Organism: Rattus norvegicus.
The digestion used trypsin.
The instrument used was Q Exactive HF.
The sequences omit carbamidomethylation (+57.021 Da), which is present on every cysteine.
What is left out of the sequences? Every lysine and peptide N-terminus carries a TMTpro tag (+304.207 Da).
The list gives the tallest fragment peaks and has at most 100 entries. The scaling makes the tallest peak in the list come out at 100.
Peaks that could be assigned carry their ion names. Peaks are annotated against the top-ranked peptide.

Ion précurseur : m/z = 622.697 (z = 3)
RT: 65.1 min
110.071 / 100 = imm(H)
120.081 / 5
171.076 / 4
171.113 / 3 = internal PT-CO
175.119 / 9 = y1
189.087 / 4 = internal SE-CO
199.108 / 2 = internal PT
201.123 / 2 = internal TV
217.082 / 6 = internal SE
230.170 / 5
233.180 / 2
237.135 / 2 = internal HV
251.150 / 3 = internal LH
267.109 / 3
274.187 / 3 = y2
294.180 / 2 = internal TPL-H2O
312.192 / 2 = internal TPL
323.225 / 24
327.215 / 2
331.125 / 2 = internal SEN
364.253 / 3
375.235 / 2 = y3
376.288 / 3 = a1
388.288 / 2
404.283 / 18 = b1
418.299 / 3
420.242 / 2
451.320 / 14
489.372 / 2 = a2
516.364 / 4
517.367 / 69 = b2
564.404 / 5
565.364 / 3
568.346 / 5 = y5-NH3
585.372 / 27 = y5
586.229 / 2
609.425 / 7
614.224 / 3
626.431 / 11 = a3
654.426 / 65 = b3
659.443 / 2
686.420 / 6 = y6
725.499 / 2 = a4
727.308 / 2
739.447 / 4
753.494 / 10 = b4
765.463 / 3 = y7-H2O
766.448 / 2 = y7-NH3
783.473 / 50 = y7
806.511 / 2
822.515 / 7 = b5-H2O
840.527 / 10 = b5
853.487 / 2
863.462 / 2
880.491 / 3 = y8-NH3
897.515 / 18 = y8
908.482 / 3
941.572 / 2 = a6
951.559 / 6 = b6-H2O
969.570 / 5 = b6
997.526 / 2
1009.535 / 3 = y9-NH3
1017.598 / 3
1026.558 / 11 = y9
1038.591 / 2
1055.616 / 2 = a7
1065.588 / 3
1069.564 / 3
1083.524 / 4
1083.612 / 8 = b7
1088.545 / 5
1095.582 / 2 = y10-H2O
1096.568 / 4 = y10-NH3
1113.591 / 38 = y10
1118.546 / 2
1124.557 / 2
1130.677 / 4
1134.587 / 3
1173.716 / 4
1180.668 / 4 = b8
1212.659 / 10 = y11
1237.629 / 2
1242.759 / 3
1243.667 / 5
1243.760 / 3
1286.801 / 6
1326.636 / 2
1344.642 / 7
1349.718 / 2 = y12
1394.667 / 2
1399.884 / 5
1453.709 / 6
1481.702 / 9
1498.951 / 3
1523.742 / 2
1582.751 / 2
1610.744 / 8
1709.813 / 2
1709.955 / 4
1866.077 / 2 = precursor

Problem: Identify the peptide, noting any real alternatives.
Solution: VLHVSENPTPLTVR
Reliability: 99%